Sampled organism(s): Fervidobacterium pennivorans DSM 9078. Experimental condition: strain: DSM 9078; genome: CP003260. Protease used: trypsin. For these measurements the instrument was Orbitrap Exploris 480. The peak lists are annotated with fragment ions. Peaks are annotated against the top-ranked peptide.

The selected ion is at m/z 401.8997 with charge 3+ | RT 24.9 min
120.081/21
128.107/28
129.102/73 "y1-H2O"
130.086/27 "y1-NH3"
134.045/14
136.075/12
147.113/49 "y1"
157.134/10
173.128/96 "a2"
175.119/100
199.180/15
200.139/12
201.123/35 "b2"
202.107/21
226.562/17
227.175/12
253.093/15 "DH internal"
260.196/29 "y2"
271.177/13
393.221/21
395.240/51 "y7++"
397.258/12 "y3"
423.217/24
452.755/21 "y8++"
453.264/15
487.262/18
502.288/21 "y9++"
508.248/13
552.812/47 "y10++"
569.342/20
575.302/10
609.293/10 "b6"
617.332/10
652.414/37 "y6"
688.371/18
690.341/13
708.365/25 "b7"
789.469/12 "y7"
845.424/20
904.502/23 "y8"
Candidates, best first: {"VTVDHGVVHIK": "99%"}
Modified residues: none | Molecular formula: C54H90N16O15 | Matched intensity: 56% | Cleavages seen: 10 of 10 | Protein match: Small ribosomal subunit protein uS11 (rpsK, H9UD71) | Location: 14-24 | Observed mass: 1202.677 Da